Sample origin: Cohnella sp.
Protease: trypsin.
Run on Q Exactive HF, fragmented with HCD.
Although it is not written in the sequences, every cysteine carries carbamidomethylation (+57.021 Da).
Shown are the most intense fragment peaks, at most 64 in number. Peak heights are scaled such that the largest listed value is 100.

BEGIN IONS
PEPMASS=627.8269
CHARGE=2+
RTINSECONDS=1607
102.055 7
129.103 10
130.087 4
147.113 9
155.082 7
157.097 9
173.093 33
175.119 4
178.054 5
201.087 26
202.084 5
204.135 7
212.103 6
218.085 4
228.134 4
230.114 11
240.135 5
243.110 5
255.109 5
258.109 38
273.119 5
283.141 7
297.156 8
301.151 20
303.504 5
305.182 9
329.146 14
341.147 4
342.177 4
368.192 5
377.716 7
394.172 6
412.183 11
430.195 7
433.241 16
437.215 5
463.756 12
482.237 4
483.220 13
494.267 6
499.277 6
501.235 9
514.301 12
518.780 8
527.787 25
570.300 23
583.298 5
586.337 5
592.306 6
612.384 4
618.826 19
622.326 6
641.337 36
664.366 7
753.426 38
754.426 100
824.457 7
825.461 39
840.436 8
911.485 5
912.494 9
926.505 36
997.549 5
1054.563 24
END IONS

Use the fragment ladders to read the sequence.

The 2+ precursor at m/z 627.8269 corresponds to a neutral mass of 1253.639 Da.

From a start of water plus a proton (19.018), the y ions read from the C-terminal end:
y1 147.113: +128.095 = K
y2 204.135: +57.022 = G
y3 305.182: +101.047 = T
y(n) 433.241: +128.059 = a gap that fits Q, or A + G (order open)
y(n) 570.300: +137.059 = H
y(n) 641.337: +71.037 = A
y(n) 754.426: +113.089 = L/I
y(n) 825.461: +71.035 = A
y(n) 926.505: +101.044 = T
y(n) 997.549: +71.044 = A
y(n) 1054.563: +57.014 = G
Final y -> MH+: 200.08 = a gap that fits A + E (order open)

With a proton (1.007) as the starting point, the b ladder from the N-terminus reads:
b2 201.087: +200.080 = a gap that fits A + E (order open)
b3 258.109: +57.022 = G
b4 329.146: +71.037 = A
b5 430.195: +101.049 = T
b6 501.235: +71.040 = A

So far the sequence reads [200.080]GATALAH[128.059]TGK, with masses in place of the unread parts. L is written for L/I.

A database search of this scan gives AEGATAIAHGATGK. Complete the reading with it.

Gap 200.080 -> AE (200.080)
Gap 128.059 -> GA (128.059)
Its calculated mass is 1253.636 Da, and the precursor gives 1253.639.

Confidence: confident
Ions assigned:
ion	m/z
y8	754.426
y9	825.461
b3	258.109
y7	641.337
y10	926.505
a2	173.093
b2	201.087
y12++	527.787
y12	1054.563
y6	570.300
a4	301.151
p-H2O++	618.826
y5	433.241
b4	329.146
b6-H2O	483.220
y10++	463.756
b5-H2O	412.183
a3	230.114
y1-H2O	129.103
y1	147.113
y3	305.182
b6	501.235
y12-H2O++	518.780
b5	430.195
y8++	377.716
immonium E	102.055
y2	204.135
y11++	499.277
y13++	592.306
y13-H2O++	583.298
y11	997.549
y1-NH3	130.087